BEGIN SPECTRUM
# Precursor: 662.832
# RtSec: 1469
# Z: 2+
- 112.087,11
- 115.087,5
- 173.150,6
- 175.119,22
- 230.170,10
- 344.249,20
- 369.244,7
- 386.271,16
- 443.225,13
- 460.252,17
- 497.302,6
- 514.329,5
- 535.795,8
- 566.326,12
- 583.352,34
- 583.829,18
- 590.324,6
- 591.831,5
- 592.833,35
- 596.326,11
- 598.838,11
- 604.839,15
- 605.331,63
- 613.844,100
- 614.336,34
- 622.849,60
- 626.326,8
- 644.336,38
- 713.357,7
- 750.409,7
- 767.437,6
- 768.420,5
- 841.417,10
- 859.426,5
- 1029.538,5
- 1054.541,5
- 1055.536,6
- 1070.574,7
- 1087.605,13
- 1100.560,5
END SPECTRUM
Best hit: [+229.1629]-RQS[+79.9663]PSPSTR (prob. 98%)
Mods: a TMT 6/10/11-plex tag on the N-terminus and phosphorylation on S3
Calculated mass: 1323.6499 Da
Bonds covered: 5 of 8
From protein: Serine/arginine repetitive matrix protein 1 (SRRM1, Q8IYB3)
Protein positions: 711-719
Species: Homo sapiens
Observed mass: 1323.649 Da
Residues whose order the peaks leave open: P4-S5, P6-T8
Ion assignments:
- 175.119: y1
- 460.252: y4
- 644.336: y6
- 386.271: b1
- 514.329: b2
- 443.225: y4-NH3
- 626.326: y6-H2O
- 713.357: y7-H3PO4
- 841.417: y8-H3PO4
- 497.302: b2-NH3
- 583.352: b3-H3PO4
- 767.437: b5-H3PO4
- 613.844: precursor-H3PO4++
- 112.087: immonium R-NH3
- 230.170: tag ion

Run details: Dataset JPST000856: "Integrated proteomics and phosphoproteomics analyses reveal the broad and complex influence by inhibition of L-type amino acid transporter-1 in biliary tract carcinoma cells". The sample under study is from Homo sapiens. The sample: strain: KKU-055; material: biliary tract cancer cells; extract: IMAC phosphopeptide enrichment. Digested with trypsin. Tandem mass spectra were obtained on Q Exactive.